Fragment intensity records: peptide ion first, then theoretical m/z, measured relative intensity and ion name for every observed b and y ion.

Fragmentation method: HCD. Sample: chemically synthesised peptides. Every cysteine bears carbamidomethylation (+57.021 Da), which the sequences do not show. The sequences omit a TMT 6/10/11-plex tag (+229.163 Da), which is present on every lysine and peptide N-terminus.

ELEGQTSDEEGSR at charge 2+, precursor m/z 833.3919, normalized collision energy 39
175.12 / 0.380 = y1
319.17 / 0.640 = y3
359.21 / 0.820 = b1
448.22 / 0.330 = y4
472.30 / 0.390 = b2
577.26 / 1.000 = y5
601.34 / 0.540 = b3
658.36 / 0.180 = b4
779.32 / 0.080 = y7
786.42 / 0.350 = b5
880.36 / 0.140 = y8
887.47 / 0.170 = b6
1065.44 / 0.440 = y10
1089.53 / 0.440 = b8
1194.49 / 0.230 = y11
1218.57 / 0.150 = b9
1307.57 / 0.370 = y12
1347.61 / 0.090 = b10

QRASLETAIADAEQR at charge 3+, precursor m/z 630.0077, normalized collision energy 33
175.12 / 0.214 = y1
303.18 / 0.571 = y2
457.77 / 0.357 = b6++
503.26 / 0.714 = y4
508.29 / 0.357 = b7++
543.81 / 0.786 = b8++
600.35 / 0.428 = b9++
618.28 / 0.286 = y5
635.87 / 0.214 = b10++
689.32 / 0.643 = y6
693.38 / 1.000 = b11++
728.90 / 0.143 = b12++
793.42 / 0.286 = b13++
802.41 / 0.286 = y7
857.45 / 0.071 = b14++
873.44 / 0.143 = y8
974.49 / 0.143 = y9
1086.61 / 0.143 = b8

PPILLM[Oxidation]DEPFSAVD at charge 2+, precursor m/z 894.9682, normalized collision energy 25
233.11 / 0.090 = y2
391.18 / 0.020 = y4
537.36 / 0.190 = b3
635.30 / 0.170 = y6
650.44 / 0.160 = b4
763.53 / 0.210 = b5
910.56 / 0.240 = b6
1025.59 / 0.090 = b7
1154.63 / 1.000 = b8
1398.75 / 0.060 = b10
1556.82 / 0.030 = b12

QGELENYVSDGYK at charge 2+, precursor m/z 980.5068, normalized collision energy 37
358.23 / 0.340 = b1
376.28 / 0.380 = y1
415.25 / 0.130 = b2
539.34 / 0.110 = y2
544.29 / 0.570 = b3
596.36 / 1.000 = y3
657.38 / 0.220 = b4
711.39 / 0.130 = y4
786.42 / 0.320 = b5
798.42 / 0.350 = y5
897.49 / 0.150 = y6
900.46 / 0.390 = b6
1060.55 / 0.090 = y7
1063.53 / 0.270 = b7
1162.59 / 0.130 = b8
1174.59 / 0.100 = y8
1249.63 / 0.030 = b9
1303.64 / 0.060 = y9
1364.65 / 0.180 = b10
1416.72 / 0.040 = y10
1421.67 / 0.030 = b11
1584.74 / 0.030 = b12
1602.78 / 0.060 = y12

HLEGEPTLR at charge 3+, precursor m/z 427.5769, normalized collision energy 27
175.12 / 0.100 = y1
184.12 / 0.060 = b1++
240.66 / 0.100 = b2++
243.66 / 0.640 = y4++
288.20 / 0.060 = y2
305.18 / 0.500 = b3++
333.69 / 0.450 = b4++
367.23 / 0.720 = b1
389.25 / 0.140 = y3
398.21 / 0.410 = b5++
446.74 / 0.020 = b6++
480.31 / 0.240 = b2
486.30 / 1.000 = y4
609.36 / 0.100 = b3
615.35 / 0.030 = y5
666.38 / 0.110 = b4
672.37 / 0.310 = y6
795.42 / 0.110 = b5
801.41 / 0.060 = y7

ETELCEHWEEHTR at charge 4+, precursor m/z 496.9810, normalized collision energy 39
175.12 / 0.300 = y1
207.12 / 0.080 = y3++
271.64 / 0.030 = y4++
276.17 / 0.310 = y2
332.15 / 0.030 = y7+++
359.21 / 0.420 = b1
413.23 / 0.320 = y3
428.51 / 0.030 = y9+++
429.20 / 0.050 = y6++
460.26 / 0.650 = b2
497.73 / 0.330 = y7++
542.27 / 0.270 = y4
562.25 / 0.030 = y8++
564.76 / 0.100 = b7++
589.30 / 1.000 = b3
642.26 / 0.180 = y9++
657.80 / 0.020 = b8++
671.31 / 0.420 = y5
698.81 / 0.040 = y10++
702.39 / 0.150 = b4
722.32 / 0.040 = b9++
786.85 / 0.020 = b10++
857.39 / 0.490 = y6
862.42 / 0.050 = b5
991.46 / 0.040 = b6
994.45 / 0.080 = y7
1123.49 / 0.020 = y8

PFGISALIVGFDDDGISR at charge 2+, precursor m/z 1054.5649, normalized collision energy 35
175.12 / 0.170 = y1
262.15 / 0.030 = y2
327.22 / 0.030 = b1
432.26 / 1.000 = y4
474.29 / 0.190 = b2
531.31 / 0.260 = b3
547.28 / 0.420 = y5
644.40 / 0.250 = b4
662.31 / 0.350 = y6
731.43 / 0.220 = b5
777.34 / 0.040 = y7
802.47 / 0.280 = b6
915.55 / 0.430 = b7
924.41 / 0.030 = y8
981.43 / 0.160 = y9
1028.63 / 0.330 = b8
1080.50 / 0.130 = y10
1127.70 / 0.170 = b9
1184.72 / 0.040 = b10
1193.58 / 0.100 = y11
1306.66 / 0.090 = y12
1377.70 / 0.070 = y13
1446.82 / 0.070 = b12
1464.73 / 0.190 = y14
1561.85 / 0.040 = b13
1577.82 / 0.030 = y15
1634.84 / 0.080 = y16
1676.87 / 0.080 = b14
1781.91 / 0.030 = y17
1934.01 / 0.030 = b17

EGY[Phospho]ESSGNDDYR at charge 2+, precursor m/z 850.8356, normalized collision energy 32
175.12 / 0.090 = y1
338.18 / 1.000 = y2
359.21 / 0.120 = b1
416.23 / 0.030 = b2
453.21 / 0.160 = y3
568.24 / 0.020 = y4
659.26 / 0.040 = b3
682.28 / 0.010 = y5
739.30 / 0.040 = y6
788.31 / 0.080 = b4
826.33 / 0.040 = y7
875.34 / 0.030 = b5
913.36 / 0.060 = y8
962.37 / 0.020 = b6
1019.39 / 0.020 = b7
1042.41 / 0.010 = y9
1133.43 / 0.020 = b8
1248.46 / 0.100 = b9
1342.46 / 0.050 = y11
1363.49 / 0.320 = b10
1526.55 / 0.040 = b11

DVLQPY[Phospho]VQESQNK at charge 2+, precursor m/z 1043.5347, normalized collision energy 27
345.20 / 0.130 = b1
376.28 / 0.070 = y1
444.27 / 0.190 = b2
490.32 / 0.060 = y2
557.35 / 0.430 = b3
618.38 / 0.030 = y3
685.41 / 1.000 = b4
701.33 / 0.030 = y9++
705.41 / 0.100 = y4
834.45 / 0.040 = y5
962.51 / 0.060 = y6
1061.58 / 0.040 = y7
1124.56 / 0.040 = b7
1252.62 / 0.020 = b8
1381.66 / 0.030 = b9
1401.66 / 0.560 = y9
1529.72 / 0.030 = y10
1596.75 / 0.010 = b11
1642.80 / 0.070 = y11
1710.79 / 0.020 = b12
1741.87 / 0.030 = y12

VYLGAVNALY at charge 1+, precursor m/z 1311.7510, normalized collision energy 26
295.17 / 0.010 = y2
329.24 / 0.120 = b1
492.30 / 0.170 = b2
605.39 / 0.350 = b3
662.41 / 0.180 = b4
733.44 / 0.520 = b5
820.46 / 0.040 = y8
832.51 / 0.800 = b6
946.56 / 0.520 = b7
983.52 / 0.090 = y9
1017.59 / 0.920 = b8
1130.68 / 1.000 = b9

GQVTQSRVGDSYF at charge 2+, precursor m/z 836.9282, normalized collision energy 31
287.19 / 0.040 = b1
329.15 / 0.020 = y2
415.25 / 0.090 = b2
493.78 / 0.060 = b7++
514.32 / 0.070 = b3
543.32 / 0.020 = b8++
571.83 / 0.020 = b9++
615.37 / 0.040 = b4
629.34 / 1.000 = b10++
672.86 / 0.060 = b11++
743.42 / 0.050 = b5
754.39 / 0.130 = b12++
830.46 / 0.030 = b6
843.40 / 0.020 = y7
930.43 / 0.020 = y8
1058.49 / 0.020 = y9
1159.54 / 0.040 = y10
1258.61 / 0.020 = y11